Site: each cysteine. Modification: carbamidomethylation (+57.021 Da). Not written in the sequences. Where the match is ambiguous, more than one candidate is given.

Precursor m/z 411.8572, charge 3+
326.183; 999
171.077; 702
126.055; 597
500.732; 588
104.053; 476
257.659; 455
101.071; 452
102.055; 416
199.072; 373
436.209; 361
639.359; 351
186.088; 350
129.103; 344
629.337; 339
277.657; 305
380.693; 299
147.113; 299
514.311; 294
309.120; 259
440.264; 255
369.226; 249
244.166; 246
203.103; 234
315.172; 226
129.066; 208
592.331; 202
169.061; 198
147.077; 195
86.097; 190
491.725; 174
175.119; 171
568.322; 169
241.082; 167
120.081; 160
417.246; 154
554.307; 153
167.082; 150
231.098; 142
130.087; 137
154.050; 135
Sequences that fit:
* ESQEMDNRPK | 0.99
Modified residues: none | Formula: C48H80N16O20S | Monoisotopic mass: 1232.5456 Da | Matched intensity: 44% | Bond coverage: 5 of 9 | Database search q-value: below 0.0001 | Protein: Adaptin ear-binding coat-associated protein 1 (Necap1, Q9CR95) | Location: 139-148 | Protein's organism: Mus musculus | Stretches of unproven order: E1-E4, N7-R8
Identified fragments:
m/z 500.732: y8-NH3 2+
m/z 104.053: immonium M
m/z 257.659: y4 2+
m/z 101.071: immonium Q
m/z 102.055: a1
m/z 199.072: b2-H2O
m/z 436.209: y7-H2O 2+
m/z 129.103: y1-H2O
m/z 629.337: y5
m/z 380.693: y6 2+
m/z 147.113: y1
m/z 514.311: y4
m/z 244.166: y2
m/z 315.172: y5 2+
m/z 130.087: y1-NH3
Probably co-isolated: GQAQAPPR (2+, m/z 412.72): y1 175.119, b2 186.088, y3 369.226, y4 440.264, y5 568.322, y6 639.359

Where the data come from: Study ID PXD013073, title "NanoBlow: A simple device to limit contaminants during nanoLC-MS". Species of origin: Mus musculus. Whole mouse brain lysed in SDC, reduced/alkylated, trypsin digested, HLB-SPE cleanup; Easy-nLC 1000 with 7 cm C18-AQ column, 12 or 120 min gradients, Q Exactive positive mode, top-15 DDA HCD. Conditions of this sample: material: brain tryptic digest; dose: 100 ng peptide injected. The proteins underwent trypsin digestion. Tandem mass spectra were obtained on Q Exactive by means of HCD fragmentation.